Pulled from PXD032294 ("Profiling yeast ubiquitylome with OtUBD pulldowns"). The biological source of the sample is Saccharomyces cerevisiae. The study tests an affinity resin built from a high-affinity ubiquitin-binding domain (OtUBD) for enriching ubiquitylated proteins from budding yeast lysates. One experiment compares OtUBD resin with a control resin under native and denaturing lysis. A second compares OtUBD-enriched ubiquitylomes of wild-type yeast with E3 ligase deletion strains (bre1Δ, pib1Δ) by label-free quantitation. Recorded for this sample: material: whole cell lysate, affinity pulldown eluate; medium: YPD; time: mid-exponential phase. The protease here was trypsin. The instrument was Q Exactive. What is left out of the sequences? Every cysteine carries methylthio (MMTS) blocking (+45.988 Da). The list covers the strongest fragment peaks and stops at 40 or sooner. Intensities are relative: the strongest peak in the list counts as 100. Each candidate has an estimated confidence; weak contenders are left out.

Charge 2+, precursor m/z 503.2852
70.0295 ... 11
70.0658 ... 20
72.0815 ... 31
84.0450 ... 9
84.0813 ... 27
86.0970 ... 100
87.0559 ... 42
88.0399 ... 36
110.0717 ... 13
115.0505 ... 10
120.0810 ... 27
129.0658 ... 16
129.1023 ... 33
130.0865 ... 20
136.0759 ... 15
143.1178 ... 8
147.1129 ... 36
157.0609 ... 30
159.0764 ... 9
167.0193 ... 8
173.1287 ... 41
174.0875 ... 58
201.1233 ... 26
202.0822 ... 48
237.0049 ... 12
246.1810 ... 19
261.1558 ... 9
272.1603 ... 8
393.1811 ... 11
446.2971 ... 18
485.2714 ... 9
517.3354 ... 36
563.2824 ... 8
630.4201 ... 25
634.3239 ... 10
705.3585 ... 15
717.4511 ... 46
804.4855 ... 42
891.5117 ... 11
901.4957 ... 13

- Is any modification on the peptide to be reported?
  No, there is none to report.

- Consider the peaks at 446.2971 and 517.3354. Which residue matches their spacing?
  The gap amounts to 71.0383; the matching residue is alanine (A) at residue mass 71.0371.

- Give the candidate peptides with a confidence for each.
  1) NSSSLASLVK, 90%

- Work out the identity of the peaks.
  [(147.1129, "y1"), (246.1810, "y2"), (446.2971, "y4"), (517.3354, "y5"), (630.4201, "y6"), (717.4511, "y7"), (804.4855, "y8"), (891.5117, "y9"), (202.0822, "b2"), (129.1023, "y1-H2O"), (130.0865, "y1-NH3"), (87.0559, "a1"), (174.0875, "a2"), (159.0764, "internal-AS"), (173.1287, "internal-SL-CO"), (201.1233, "internal-SL"), (272.1603, "internal-SLA"), (72.0815, "imm. V"), (84.0813, "imm. K-NH3"), (86.0970, "imm. L/I")]

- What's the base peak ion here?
  The ion imm. L/I accounts for m/z 86.0970: the immonium ion of leucine or isoleucine.

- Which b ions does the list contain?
  b2.